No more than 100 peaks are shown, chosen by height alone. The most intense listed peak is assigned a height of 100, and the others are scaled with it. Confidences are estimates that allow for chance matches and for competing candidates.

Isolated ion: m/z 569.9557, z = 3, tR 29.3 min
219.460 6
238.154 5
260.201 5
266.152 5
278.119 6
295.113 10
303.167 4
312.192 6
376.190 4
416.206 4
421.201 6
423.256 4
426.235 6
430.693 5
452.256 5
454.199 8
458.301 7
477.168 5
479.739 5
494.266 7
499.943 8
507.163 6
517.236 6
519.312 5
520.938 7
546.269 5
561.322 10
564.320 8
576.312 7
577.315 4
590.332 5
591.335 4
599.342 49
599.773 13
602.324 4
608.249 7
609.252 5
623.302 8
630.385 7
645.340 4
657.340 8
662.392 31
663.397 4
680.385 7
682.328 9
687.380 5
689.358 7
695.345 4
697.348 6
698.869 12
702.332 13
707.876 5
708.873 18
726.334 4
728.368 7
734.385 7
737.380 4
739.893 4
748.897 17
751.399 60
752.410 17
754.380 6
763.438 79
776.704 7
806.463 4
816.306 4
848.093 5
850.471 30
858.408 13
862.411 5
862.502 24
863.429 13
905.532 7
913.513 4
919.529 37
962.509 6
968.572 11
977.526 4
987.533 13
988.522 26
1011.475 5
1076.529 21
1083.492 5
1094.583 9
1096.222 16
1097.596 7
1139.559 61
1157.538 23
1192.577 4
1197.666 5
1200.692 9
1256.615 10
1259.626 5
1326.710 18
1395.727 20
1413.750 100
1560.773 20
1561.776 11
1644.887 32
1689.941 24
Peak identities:
- b2, 295.11
- internal EVF, 376.19
- y4, 452.26
- y9²⁺, 494.27
- y11-H2O²⁺, 590.33
- y11²⁺, 599.34
- b5, 608.25
- b5 iso1, 609.25
- y13-NH3²⁺, 698.87
- b12²⁺, 702.33
- y7-NH3, 734.39
- y7, 751.40
- y8, 850.47
- y9, 987.53
- b9-NH3, 1011.48
- b10, 1157.54
- y11, 1197.67
- b11, 1256.62
- y12, 1326.71
- y13-H2O, 1395.73
- y13, 1413.75
- y14, 1560.77
- y14 iso1, 1561.78
ID: FM(ox)SQ(deam)PLHVAEVFTGK, 98%
PTMs: oxidation on M2 and deamidation on Q4
Calculated mass: 1706.8338 Da
Error: +6.7 ppm
Bonds covered: 11 of 14
Neutral mass: 1706.845 Da
Order taken from the database: A9-E10, T13-K15

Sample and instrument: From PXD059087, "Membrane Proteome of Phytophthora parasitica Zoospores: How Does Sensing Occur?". In terms of species, the sample is from Phytophthora nicotianae. Sample conditions: material: zoospore flagella membrane fraction; time: zoospore stage; medium: V8 liquid medium, then 2% water agar for 7 days, zoospores released in water; extract: membrane-enriched (Mem-PER), SDS-PAGE gel band in-gel tryptic digest. Enzymatic digestion was performed using trypsin. Which instrument? timsTOF Pro.